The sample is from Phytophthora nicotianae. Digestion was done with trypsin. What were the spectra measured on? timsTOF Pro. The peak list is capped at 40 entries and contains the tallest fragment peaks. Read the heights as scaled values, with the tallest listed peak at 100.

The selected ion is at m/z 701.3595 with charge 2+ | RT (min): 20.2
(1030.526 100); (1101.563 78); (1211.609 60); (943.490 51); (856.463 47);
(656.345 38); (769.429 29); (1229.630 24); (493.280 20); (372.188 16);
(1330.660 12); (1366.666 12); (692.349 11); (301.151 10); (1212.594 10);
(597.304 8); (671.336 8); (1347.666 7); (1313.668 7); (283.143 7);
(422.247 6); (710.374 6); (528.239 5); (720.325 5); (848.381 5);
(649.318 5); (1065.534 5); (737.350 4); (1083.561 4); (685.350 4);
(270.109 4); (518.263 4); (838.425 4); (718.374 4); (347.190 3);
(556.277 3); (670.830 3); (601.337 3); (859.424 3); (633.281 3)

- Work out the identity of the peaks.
  - 422.247: y4
- 493.280: y5 +A
- 656.345: y6 +Y
- 769.429: y7 +I
- 856.463: y8 +S
- 943.490: y9 +S
- 1030.526: y10 +S
- 1101.563: y11 +A
- 1229.630: y12 +Q
- 1330.660: y13 +T
- 301.151: b3 +ATQ
- 372.188: b4 +A
- 633.281: b7 +SSS
- 1083.561: y11-H2O
- 1211.609: y12-H2O
- 1212.594: y12-NH3
- 1313.668: y13-NH3
- 283.143: b3-H2O
- 528.239: b6-H2O
- 692.349: p-H2O++

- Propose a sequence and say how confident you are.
  ATQASSSIYAGAFK [firm]

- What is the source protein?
  Uncharacterized protein (L916_15141, W2IDC4), residues 2559 to 2572; the same sequence is also encoded elsewhere (other genes: 4).

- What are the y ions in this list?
  y4, y5, y6, y7, y8, y9, y10, y11, y12 and y13.

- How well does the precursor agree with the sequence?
  m/z (calc) = 701.3541; error = +7.7 ppm.